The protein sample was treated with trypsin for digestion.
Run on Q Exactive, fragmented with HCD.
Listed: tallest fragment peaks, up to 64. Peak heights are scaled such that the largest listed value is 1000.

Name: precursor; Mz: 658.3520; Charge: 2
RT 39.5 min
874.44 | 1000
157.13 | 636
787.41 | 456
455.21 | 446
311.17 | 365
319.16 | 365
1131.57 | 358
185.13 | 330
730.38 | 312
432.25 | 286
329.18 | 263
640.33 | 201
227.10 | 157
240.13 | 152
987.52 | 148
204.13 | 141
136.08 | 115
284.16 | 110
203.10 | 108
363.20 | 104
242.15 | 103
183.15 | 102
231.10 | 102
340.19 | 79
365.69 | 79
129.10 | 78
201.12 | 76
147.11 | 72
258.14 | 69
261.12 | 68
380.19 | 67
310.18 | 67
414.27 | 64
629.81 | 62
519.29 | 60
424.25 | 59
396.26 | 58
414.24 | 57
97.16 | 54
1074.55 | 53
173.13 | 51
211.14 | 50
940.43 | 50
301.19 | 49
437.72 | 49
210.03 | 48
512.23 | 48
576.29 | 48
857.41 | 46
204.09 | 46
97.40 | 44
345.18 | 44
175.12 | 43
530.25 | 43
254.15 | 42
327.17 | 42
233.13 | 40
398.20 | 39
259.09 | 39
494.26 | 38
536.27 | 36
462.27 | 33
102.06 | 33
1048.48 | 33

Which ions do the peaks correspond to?
157.13 (a2), 173.13 (int SI-CO), 175.12 (y1), 185.13 (b2), 201.12 (int SI), 240.13 (int IGS-H2O), 242.15 (b3), 258.14 (int IGS), 301.19 (a4), 311.17 (b4-H2O), 329.18 (b4), 345.18 (int GSIS), 363.20 (y3), 365.69 (y7^2+), 424.25 (b5-H2O), 437.72 (y9^2+), 462.27 (y4), 494.26 (y10^2+), 519.29 (y5), 730.38 (y7), 787.41 (y8), 857.41 (y9-NH3), 874.44 (y9), 987.52 (y10), 1074.55 (y11), 1131.57 (y12)

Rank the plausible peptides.
  AIGSISGPNGVTSR 0.99

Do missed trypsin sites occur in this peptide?
No, none.

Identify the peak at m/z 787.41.
For m/z 787.41, the assignment is y8: the last 8 residues (GPNGVTSR), charge 1+.

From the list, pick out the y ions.
y1, y3, y4, y5, y7, y8, y9, y10, y11 and y12.

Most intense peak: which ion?
Ion: y9. m/z: 874.44. Corresponds to the last 9 residues (SGPNGVTSR), charge 1+.